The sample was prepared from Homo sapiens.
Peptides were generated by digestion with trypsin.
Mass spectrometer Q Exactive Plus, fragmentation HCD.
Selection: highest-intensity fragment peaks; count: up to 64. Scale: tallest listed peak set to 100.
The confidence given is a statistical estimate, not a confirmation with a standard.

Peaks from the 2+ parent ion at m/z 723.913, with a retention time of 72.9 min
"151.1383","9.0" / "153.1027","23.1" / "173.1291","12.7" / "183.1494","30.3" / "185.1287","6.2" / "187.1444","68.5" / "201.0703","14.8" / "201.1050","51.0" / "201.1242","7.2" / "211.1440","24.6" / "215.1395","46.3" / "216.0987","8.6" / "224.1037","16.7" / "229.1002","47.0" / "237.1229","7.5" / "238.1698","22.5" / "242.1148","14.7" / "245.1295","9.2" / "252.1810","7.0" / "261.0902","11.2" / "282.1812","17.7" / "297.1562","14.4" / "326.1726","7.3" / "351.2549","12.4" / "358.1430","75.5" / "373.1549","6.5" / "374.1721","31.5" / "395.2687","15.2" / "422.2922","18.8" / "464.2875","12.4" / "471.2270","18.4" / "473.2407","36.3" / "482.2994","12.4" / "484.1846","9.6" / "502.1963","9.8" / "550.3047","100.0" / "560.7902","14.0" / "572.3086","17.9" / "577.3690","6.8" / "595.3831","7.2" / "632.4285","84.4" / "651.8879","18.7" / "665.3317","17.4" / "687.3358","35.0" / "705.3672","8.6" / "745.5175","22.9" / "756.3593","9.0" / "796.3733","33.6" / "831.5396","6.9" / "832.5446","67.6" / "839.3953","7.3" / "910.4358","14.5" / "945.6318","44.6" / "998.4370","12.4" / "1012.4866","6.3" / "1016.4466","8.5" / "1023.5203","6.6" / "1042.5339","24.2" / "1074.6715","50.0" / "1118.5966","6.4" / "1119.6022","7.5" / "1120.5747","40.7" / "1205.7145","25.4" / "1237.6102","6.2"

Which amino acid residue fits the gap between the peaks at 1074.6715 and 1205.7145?
The gap equals 131.0430 and corresponds to methionine (M), which has a residue mass of 131.0405.

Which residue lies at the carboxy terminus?
Lysine, symbol K.

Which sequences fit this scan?
1) GSPMEISLPIALSK(+4) (99%)

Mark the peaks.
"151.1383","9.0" y1 / "153.1027","23.1" ? / "173.1291","12.7" ? / "183.1494","30.3" ? / "185.1287","6.2" ? / "187.1444","68.5" ? / "201.0703","14.8" ? / "201.1050","51.0" ? / "201.1242","7.2" ? / "211.1440","24.6" ? / "215.1395","46.3" ? / "216.0987","8.6" ? / "224.1037","16.7" b3-H2O / "229.1002","47.0" ? / "237.1229","7.5" ? / "238.1698","22.5" y2 / "242.1148","14.7" b3 / "245.1295","9.2" ? / "252.1810","7.0" ? / "261.0902","11.2" ? / "282.1812","17.7" int(PIA) / "297.1562","14.4" ? / "326.1726","7.3" ? / "351.2549","12.4" y3 / "358.1430","75.5" int(PME) / "373.1549","6.5" b4 / "374.1721","31.5" ? / "395.2687","15.2" int(LPIA) / "422.2922","18.8" y4 / "464.2875","12.4" ? / "471.2270","18.4" int(PMEI) / "473.2407","36.3" ? / "482.2994","12.4" int(PIALS) / "484.1846","9.6" b5-H2O / "502.1963","9.8" b5 / "550.3047","100.0" ? / "560.7902","14.0" ? / "572.3086","17.9" ? / "577.3690","6.8" ? / "595.3831","7.2" ? / "632.4285","84.4" y6 / "651.8879","18.7" y12++ / "665.3317","17.4" ? / "687.3358","35.0" ? / "705.3672","8.6" ? / "745.5175","22.9" y7 / "756.3593","9.0" ? / "796.3733","33.6" ? / "831.5396","6.9" ? / "832.5446","67.6" y8 / "839.3953","7.3" ? / "910.4358","14.5" ? / "945.6318","44.6" y9 / "998.4370","12.4" ? / "1012.4866","6.3" ? / "1016.4466","8.5" ? / "1023.5203","6.6" ? / "1042.5339","24.2" ? / "1074.6715","50.0" y10 / "1118.5966","6.4" ? / "1119.6022","7.5" ? / "1120.5747","40.7" ? / "1205.7145","25.4" y11 / "1237.6102","6.2" ?

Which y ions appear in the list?
y1, y2, y3, y4, y6, y7, y8, y9, y10, y11 and y12.

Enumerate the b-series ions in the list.
b3, b4 and b5.